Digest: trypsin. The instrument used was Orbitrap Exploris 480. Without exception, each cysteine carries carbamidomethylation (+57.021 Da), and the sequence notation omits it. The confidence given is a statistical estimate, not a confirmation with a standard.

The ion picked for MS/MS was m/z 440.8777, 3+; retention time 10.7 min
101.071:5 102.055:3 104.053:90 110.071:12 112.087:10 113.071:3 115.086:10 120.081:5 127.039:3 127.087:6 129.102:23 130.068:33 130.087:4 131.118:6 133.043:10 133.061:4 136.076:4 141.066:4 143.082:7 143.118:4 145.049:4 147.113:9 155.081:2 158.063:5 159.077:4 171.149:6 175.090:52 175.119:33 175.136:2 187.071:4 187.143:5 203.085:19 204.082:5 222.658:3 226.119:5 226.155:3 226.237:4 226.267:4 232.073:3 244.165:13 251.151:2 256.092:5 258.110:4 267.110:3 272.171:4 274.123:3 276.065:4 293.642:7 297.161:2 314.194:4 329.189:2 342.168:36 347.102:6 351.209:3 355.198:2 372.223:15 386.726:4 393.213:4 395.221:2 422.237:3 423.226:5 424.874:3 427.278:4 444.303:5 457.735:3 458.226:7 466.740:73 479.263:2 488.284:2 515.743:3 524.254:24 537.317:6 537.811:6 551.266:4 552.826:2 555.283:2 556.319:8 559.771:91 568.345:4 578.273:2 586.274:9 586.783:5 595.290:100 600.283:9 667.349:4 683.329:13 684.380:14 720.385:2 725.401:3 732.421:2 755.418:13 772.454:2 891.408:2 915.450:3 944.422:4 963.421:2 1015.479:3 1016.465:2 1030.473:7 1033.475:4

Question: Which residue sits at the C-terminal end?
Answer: Arginine, symbol R.

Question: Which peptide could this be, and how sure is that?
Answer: MAADCAQELRR
ID confidence: confident, 99%

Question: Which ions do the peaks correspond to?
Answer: 101.071 imm(Q); 102.055 imm(E); 104.053 imm(M); 112.087 imm(R-NH3); 115.086 int. AA-CO; 133.043 imm(C(cam)); 143.082 int. AA; 159.077 int. AD-CO; 175.090 a2; 175.119 y1; 187.071 int. AD; 203.085 b2; 204.082 int. CA-CO; 222.658 y3++; 232.073 int. CA; 258.110 int. QE; 274.123 b3; 276.065 int. DC; 314.194 y2-NH3; 347.102 int. ADC; 351.209 y5++; 386.726 y6++; 427.278 y3-NH3; 444.303 y3; 457.735 y7-H2O++; 458.226 y7-NH3++; 466.740 y7++; 515.743 y8-NH3++; 524.254 y8++; 551.266 y9-NH3++; 556.319 y4-NH3; 559.771 y9++; 586.274 y10-H2O++; 586.783 y10-NH3++; 595.290 y10++; 684.380 y5-NH3; 755.418 y6-NH3; 772.454 y6; 915.450 y7-NH3; 1030.473 y8-NH3

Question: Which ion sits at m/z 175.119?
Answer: The ion observed at m/z 175.119 is y1. It represents the last residue (R), charge 1+.